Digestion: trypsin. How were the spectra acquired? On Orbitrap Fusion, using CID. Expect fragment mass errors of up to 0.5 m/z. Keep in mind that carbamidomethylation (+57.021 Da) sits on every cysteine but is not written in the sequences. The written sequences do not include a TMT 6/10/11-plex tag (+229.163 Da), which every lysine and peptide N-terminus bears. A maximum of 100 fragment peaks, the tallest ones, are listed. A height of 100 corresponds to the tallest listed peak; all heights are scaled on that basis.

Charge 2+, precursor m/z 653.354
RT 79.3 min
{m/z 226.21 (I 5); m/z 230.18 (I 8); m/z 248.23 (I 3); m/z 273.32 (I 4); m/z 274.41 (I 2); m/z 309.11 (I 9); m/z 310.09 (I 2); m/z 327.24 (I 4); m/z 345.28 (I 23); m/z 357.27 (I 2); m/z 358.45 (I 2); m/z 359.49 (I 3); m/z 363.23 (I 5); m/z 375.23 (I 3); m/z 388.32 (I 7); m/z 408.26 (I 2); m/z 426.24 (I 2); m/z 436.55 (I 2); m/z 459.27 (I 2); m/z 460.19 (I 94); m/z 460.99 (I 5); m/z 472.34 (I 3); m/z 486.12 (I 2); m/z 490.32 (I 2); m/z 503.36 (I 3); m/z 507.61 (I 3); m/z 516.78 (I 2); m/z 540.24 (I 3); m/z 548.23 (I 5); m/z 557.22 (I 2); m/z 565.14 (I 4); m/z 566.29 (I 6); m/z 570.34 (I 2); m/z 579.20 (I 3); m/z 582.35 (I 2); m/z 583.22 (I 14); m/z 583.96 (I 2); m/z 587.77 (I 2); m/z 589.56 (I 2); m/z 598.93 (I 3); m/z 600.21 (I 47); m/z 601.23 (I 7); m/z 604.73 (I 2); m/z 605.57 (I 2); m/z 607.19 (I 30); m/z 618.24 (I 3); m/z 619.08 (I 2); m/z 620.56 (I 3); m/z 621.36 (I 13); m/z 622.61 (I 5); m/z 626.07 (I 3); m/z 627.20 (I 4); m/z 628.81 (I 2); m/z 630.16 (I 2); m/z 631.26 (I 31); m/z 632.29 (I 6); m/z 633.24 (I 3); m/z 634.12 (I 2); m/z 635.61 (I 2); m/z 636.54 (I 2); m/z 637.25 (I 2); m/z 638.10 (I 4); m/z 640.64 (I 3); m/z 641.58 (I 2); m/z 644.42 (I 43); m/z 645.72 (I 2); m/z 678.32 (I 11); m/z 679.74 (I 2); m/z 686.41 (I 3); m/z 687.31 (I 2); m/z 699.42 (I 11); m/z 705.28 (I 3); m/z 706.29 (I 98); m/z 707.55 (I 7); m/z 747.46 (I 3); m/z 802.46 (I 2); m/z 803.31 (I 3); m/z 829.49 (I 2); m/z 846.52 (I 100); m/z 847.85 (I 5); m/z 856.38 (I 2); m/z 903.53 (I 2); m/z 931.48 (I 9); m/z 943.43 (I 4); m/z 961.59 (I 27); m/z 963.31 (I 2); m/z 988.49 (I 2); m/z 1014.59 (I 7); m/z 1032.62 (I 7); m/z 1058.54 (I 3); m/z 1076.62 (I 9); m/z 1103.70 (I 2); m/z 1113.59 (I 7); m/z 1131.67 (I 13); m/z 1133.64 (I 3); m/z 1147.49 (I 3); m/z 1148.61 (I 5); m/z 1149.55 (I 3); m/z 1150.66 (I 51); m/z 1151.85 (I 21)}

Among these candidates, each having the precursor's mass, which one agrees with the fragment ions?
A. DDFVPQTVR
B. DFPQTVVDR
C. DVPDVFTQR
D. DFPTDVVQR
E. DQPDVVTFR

Which one? A, DDFVPQTVR.

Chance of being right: 99%
Matched peaks: y3 at 375.23; y4 at 503.36; y5 at 600.21; y6 at 699.42; y7 at 846.52; y8 at 961.59; b1 at 345.28; b2 at 460.19; b3 at 607.19; b4 at 706.29; b5 at 803.31; b6 at 931.48; b7 at 1032.62; b8 at 1131.67; y5-NH3 at 583.22; y7-NH3 at 829.49; y8-H2O at 943.43; b7-H2O at 1014.59; b8-H2O at 1113.59; a4 at 678.32; prec-H2O++ at 644.42; y5 isotope at 601.23